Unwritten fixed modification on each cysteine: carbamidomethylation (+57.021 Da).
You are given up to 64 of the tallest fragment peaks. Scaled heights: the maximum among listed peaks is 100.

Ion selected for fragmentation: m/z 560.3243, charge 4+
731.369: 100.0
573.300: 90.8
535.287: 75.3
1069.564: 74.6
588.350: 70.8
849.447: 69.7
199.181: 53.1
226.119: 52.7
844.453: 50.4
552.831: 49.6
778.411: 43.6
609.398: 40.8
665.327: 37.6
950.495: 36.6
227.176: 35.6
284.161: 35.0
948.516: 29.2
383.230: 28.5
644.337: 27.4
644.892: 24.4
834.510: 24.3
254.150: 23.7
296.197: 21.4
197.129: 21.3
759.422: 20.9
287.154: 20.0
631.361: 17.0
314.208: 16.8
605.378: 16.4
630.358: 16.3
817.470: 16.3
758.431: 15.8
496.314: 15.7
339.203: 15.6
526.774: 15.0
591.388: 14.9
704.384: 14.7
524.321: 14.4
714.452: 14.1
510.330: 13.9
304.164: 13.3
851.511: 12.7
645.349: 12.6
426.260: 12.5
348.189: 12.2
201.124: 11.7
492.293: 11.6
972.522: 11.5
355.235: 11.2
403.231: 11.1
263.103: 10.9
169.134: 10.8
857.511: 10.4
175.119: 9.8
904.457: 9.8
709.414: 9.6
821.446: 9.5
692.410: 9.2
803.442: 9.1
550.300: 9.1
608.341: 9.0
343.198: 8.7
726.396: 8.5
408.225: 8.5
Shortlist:
#1 LVHAALSEELAGPVHALAIQAK (confidence 99%)
Modifications: none
Molecular formula: C101H168N28O29
Calculated mass: 2237.2532 Da
Error: +6.6 ppm
Backbone bonds with an ion: 11 of 21
Order not fixed by the main ion series: L1-H3, P13-V14, A16-K22
Identified fragments:
ion	m/z
y2-17	201.124
int AGP	226.119
int GPV	254.150
int LAGP	339.203
int AALS	343.198
y8(2+)	426.260
b5	492.293
y10(2+)	524.321
y11(2+)	552.831
y12(2+)	588.350
b6	605.378
y19(3+)	630.358
y13(2+)	644.892
b7	692.410
y14(2+)	709.414
y7	714.452
b8-18	803.442
b8	821.446
y8	851.511
b9	950.495
Probably mixed in: LLSPVVPQISAPQSNK/3 at m/z 559.99, with b2 227.176, b3 314.208, y3 348.189, b5 510.330, y5 573.300, b6 609.398, y6 644.337, y7 731.369, b8 834.510, y8 844.453, y10 1069.564

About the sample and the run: Species: Cricetulus griseus. Experimental condition: strain: CHO-K1GS (non-antibody producing); material: cell pellet; medium: CD FortiCHO with 4 mM L-glutamine; treatment: cycloheximide before harvest; dose: 100 µg/ml for 5 min; time: 96 h (exponential phase). Enzymatic digestion was performed using trypsin. The spectra come from Orbitrap Eclipse, and fragmentation was by HCD.